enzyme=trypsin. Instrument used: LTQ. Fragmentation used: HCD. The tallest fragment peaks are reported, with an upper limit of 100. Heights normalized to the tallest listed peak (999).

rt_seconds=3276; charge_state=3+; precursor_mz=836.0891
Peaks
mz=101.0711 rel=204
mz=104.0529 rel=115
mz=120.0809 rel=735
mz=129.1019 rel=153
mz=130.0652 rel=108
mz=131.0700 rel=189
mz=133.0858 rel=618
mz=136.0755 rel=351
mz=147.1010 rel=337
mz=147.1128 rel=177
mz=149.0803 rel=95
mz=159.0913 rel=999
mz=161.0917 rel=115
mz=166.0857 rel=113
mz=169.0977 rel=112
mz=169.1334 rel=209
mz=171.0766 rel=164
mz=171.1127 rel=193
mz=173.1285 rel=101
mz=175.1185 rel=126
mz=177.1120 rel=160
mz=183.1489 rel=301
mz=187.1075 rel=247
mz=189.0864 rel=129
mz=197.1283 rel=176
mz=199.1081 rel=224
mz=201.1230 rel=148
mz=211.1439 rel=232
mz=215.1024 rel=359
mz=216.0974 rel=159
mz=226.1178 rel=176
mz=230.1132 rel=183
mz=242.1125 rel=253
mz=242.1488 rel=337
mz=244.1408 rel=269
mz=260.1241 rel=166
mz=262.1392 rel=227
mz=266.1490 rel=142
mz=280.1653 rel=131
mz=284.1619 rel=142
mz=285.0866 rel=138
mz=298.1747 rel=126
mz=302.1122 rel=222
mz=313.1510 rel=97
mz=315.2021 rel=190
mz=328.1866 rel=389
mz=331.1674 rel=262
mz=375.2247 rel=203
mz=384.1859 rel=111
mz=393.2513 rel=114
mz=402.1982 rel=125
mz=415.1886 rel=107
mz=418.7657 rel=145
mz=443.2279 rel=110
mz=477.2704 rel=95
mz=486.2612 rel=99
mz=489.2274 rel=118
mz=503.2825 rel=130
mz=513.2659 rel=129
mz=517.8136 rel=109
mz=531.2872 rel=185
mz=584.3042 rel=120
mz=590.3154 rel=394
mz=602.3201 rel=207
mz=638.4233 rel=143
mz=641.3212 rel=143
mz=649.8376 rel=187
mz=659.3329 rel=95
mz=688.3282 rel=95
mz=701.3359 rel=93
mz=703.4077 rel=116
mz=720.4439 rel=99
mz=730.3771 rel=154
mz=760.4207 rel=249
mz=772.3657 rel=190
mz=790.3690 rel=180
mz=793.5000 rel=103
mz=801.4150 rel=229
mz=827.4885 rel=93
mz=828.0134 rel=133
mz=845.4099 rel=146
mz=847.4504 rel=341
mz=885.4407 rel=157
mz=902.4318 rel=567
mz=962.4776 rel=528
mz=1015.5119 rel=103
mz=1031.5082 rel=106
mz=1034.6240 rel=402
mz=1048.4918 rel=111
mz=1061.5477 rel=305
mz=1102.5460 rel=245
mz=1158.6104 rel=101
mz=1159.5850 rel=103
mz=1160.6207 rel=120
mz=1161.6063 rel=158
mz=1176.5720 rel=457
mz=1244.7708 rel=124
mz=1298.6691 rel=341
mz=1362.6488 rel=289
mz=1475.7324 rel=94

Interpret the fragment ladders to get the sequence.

The precursor has m/z 836.0891 and charge 3+, which gives a neutral mass of 2505.245 Da.

The y ladder begins at 19.018 (water plus a proton) and is read from the C-terminus:
y1 147.1128: +128.0950 = K
y2 262.1392: +115.0264 = D
y3 375.2247: +113.0855 = L/I
y4 503.2825: +128.0578 = Q
y5 590.3154: +87.0329 = S
y6 703.4077: +113.0923 = L/I
y7 760.4207: +57.0130 = G
y8 847.4504: +87.0297 = S
y9 962.4776: +115.0272 = D
y10 1061.5477: +99.0701 = V
y11 1176.5720: +115.0243 = D
y12 1362.6488: +186.0768 = W
y13 1475.7324: +113.0836 = L/I
The last y ion falls 1030.52 short of MH+, which corresponds to unidentified residues

For the b series, read from the N-terminus and start from a proton (1.007):
b2 189.0864: +188.0791 = possibly G + M, or S + T (order not shown)
b3 260.1241: +71.0377 = A
b5 402.1982: +142.0741 = possibly A + A
b6 489.2274: +87.0292 = S
b7 602.3201: +113.0927 = L/I
b8 659.3329: +57.0128 = G
b9 790.3690: +131.0361 = M
b11 1031.5082: +241.1392 = possibly L/I + Q (order not shown)

From these steps alone: <188.0791>A<142.0741>SLGM<241.1392>LWDVDSGLSQLDK. L is written for L/I.

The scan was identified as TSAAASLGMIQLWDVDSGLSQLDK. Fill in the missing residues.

Gap 188.0791 -> TS (188.080)
Gap 142.0741 -> AA (142.074)
Gap 241.1392 -> IQ (241.143)
Calculated mass 2505.242 Da; observed 2505.245 Da.

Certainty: 99%
Interpreted peaks: 147.1128 -> y1 | 262.1392 -> y2 | 375.2247 -> y3 | 503.2825 -> y4 | 590.3154 -> y5 | 703.4077 -> y6 | 760.4207 -> y7 | 847.4504 -> y8 | 962.4776 -> y9 | 1061.5477 -> y10 | 1176.5720 -> y11 | 1362.6488 -> y12 | 1475.7324 -> y13 | 1159.5850 -> y22++ | 189.0864 -> b2 | 260.1241 -> b3 | 402.1982 -> b5 | 489.2274 -> b6 | 602.3201 -> b7 | 659.3329 -> b8 | 790.3690 -> b9 | 1031.5082 -> b11 | 129.1019 -> y1-H2O | 486.2612 -> y4-NH3 | 171.0766 -> b2-H2O | 242.1125 -> b3-H2O | 313.1510 -> b4-H2O | 384.1859 -> b5-H2O | 584.3042 -> b7-H2O | 641.3212 -> b8-H2O | 772.3657 -> b9-H2O | 885.4407 -> b10-H2O | 161.0917 -> a2 | 230.1132 -> internal-SAA | 101.0711 -> Imm-Q | 104.0529 -> Imm-M | 159.0913 -> Imm-W